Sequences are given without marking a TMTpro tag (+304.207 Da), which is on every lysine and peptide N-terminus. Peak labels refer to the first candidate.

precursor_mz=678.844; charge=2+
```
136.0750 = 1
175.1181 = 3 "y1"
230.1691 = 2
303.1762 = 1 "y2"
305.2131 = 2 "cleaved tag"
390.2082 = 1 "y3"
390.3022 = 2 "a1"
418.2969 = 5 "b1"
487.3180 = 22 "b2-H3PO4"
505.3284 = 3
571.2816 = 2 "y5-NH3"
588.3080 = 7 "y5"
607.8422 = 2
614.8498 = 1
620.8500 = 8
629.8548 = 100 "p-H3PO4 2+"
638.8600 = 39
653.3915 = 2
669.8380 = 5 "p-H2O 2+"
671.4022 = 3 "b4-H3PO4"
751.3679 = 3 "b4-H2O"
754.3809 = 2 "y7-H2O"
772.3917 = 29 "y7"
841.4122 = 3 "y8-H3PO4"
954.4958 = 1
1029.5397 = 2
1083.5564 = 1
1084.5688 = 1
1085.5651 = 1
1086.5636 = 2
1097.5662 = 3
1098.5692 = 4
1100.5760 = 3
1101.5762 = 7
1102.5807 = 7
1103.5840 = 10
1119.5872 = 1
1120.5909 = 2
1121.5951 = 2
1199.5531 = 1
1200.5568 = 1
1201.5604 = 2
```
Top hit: LS(+79.97)PSPTSQR
Assignment confidence: near certain
Formula: C48[13C]7H95N14[15N]2O21P
Share of listed intensity explained: 63%
Bond coverage: 6 of 8
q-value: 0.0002
Measured neutral mass: 1355.673 Da
Order not fixed by the main ion series: P3-S4, P5-T6

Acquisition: The sample: fraction: 5. The protein sample was treated with trypsin for digestion. Ion dissociation was performed by HCD.